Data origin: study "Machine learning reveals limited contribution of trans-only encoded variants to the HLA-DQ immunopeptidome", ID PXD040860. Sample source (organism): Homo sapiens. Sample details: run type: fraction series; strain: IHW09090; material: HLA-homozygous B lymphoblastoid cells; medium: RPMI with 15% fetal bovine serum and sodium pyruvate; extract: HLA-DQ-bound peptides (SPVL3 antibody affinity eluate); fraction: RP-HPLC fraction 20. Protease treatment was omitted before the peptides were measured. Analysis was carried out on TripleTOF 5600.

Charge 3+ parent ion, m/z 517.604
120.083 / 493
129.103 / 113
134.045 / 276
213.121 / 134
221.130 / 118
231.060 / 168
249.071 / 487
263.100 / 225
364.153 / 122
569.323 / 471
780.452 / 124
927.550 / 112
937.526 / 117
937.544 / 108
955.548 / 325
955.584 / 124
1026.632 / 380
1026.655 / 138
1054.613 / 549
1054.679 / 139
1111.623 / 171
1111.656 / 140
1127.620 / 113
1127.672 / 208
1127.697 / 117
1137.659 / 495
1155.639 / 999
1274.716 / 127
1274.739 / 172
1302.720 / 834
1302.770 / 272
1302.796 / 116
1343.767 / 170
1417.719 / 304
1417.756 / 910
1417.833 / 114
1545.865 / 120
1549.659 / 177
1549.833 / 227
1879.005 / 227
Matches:
  ASRVRGAVASVTFDD, 90%
Mods: none
Molecular formula: C65H107N21O23
Intensity explained: 64%
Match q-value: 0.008
Observed mass: 1549.790 Da
Order not shown by the fragments: A1-S10
Explained peaks: immonium F (120.08), y1 (134.05), y2-H2O (231.06), y2 (249.07), internal TFD (364.15), b12-H2O++ (569.32), b8-NH3 (780.45), a10 (927.55), b10-H2O (937.53), b10 (955.55), b11 (1054.61), a12 (1127.67), b12-H2O (1137.66), b12 (1155.64), a13 (1274.74), b13 (1302.72), b14 (1417.76)